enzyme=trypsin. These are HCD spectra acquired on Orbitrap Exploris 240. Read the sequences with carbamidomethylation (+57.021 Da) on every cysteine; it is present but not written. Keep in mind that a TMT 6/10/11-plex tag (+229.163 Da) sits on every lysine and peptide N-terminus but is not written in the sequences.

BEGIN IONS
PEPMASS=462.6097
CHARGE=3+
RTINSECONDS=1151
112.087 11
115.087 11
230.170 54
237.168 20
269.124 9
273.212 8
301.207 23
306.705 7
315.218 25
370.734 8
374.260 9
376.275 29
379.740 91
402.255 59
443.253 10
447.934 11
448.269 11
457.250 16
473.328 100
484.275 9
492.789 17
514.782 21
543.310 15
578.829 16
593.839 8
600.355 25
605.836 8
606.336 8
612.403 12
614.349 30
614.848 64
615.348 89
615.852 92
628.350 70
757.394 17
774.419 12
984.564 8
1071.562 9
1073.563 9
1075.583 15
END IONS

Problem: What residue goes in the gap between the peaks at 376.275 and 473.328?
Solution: The match is proline (P): gap 97.053, residue mass 97.053.

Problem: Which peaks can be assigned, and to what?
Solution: 473.33 = y2; 379.74 = y4++; 628.35 = b4; 402.26 = b2; 230.17 = tag ion; 376.28 = y1; 315.22 = y3++; 600.36 = a4; 301.21 = b1; 237.17 = y2++; 492.79 = y6++; 757.39 = b5; 457.25 = b6++; 543.31 = y7++; 612.40 = y3-NH3; 112.09 = immonium R-NH3; 374.26 = a2; 484.28 = y6-NH3++; 984.56 = y6; 370.73 = y4-H2O++; 273.21 = a1; 306.71 = y3-NH3++

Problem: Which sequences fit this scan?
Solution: ATPEERPK, 99%

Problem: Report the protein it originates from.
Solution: Glucose-6-phosphate 1-dehydrogenase 2 (G6pd2, P97324), residues 90 to 97; number of other genes with the same peptide: 1.

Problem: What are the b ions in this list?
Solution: b1, b2, b4, b5 and b6.

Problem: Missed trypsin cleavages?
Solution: None present.